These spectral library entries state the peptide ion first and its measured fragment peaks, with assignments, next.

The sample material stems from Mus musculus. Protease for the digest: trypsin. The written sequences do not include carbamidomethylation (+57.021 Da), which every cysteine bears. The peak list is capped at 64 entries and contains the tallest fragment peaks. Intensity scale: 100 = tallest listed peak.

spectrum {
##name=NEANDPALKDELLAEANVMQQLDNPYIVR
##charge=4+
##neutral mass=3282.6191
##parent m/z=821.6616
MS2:
'101.0712' '22' imm. Q
'102.0552' '17' imm. E
'104.0531' '38' imm. M
'120.0809' '22'
'129.1023' '50'
'136.0756' '24' imm. Y
'141.1020' '25' int PA-CO
'147.1124' '17'
'159.0915' '19'
'169.0972' '40' int PA
'175.1189' '49' y_1+
'183.1494' '23'
'186.0872' '19' int AN
'201.0874' '24' int EA
'201.1227' '15'
'211.1441' '17'
'216.0977' '27' a_2+
'226.0815' '16' b_2-H2O+
'232.1398' '20'
'240.1339' '38'
'243.1335' '14' int EL
'244.0925' '48' b_2+
'260.1065' '23' int MQ
'274.1869' '29' y_2+
'315.1295' '35' b_3+
'324.2309' '17'
'331.2078' '14'
'341.2545' '56'
'387.2707' '19' y_3+
'518.2813' '19'
'544.1945' '17' b_5+
'571.3081' '94'
'589.3197' '25'
'614.3277' '17' y_10-H2O++
'647.3882' '68' y_5+
'655.8136' '14' b_12++
'660.3578' '38'
'664.4753' '28'
'681.3835' '14'
'712.3611' '15' b_13++
'747.8755' '18' b_14++
'761.4300' '67' y_6+
'777.5585' '20'
'789.3976' '53'
'812.3985' '23' b_15++
'876.4560' '95' y_7+
'902.4818' '49'
'904.9358' '14' b_17++
'910.4496' '32'
'954.4711' '29' b_18++
'973.5200' '51'
'981.4909' '17'
'989.5416' '63' y_8+
'995.5071' '15'
'1044.5538' '26'
'1117.5995' '52' y_9+
'1141.6086' '100'
'1228.6327' '15' y_10-NH3+
'1245.6581' '38' y_10+
'1250.7087' '25'
'1251.6948' '17'
'1310.6249' '18' b_12+
'1321.7362' '52'
'1376.7067' '22' y_11+
}
How sure: secure

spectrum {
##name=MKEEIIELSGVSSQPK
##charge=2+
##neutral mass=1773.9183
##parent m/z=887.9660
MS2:
'101.0713' '5' imm. Q
'104.0532' '7' imm. M
'129.1022' '100' y_1-H2O+
'147.1125' '7' y_1+
'202.0815' '5'
'215.1210' '6'
'226.1548' '9' y_2-H2O+
'240.1344' '6'
'243.1359' '4' int EI
'244.1651' '59' y_2+
'259.0915' '10' int EE
'260.1425' '30' b_2+
'268.1287' '7'
'270.1802' '4'
'286.1399' '12'
'302.1640' '4'
'354.1640' '5' int EEI-H2O
'354.2120' '7' y_3-H2O+
'355.2001' '7' y_3-NH3+
'369.1758' '4' int KEE-H2O
'371.1746' '8' b_3-H2O+
'372.1765' '17' int EEI
'372.2253' '6' y_3+
'387.1880' '4' int KEE
'389.1848' '29' b_3+
'397.1677' '4'
'415.1818' '16'
'459.2593' '10' y_4+
'467.2507' '5'
'485.2609' '6' int EEII
'486.2549' '6'
'500.2154' '7' b_4-H2O+
'500.2813' '5'
'502.2726' '4'
'518.2257' '19' b_4+
'528.2668' '14'
'546.2908' '28' y_5+
'603.3156' '13' a_5+
'613.3030' '6' b_5-H2O+
'631.3107' '25' b_5+
'641.3347' '5'
'645.3570' '5' y_6+
'659.3334' '4'
'702.3765' '28' y_7+
'716.3996' '5' a_6+
'744.3963' '18' b_6+
'760.3575' '4'
'770.3821' '4'
'788.3859' '4'
'789.4080' '46' y_8+
'822.4479' '8' y_15++
'873.4426' '10' b_7+
'901.4610' '4'
'902.4927' '35' y_9+
'986.5202' '9' b_8+
'1013.5241' '5' y_10-H2O+
'1031.5352' '52' y_10+
'1073.5566' '4' b_9+
'1144.6215' '62' y_11+
'1229.6411' '5' b_11+
'1257.7074' '18' y_12+
'1386.7507' '14' y_13+
'1387.7338' '11'
'1515.7874' '21' y_14+
}
How sure: secure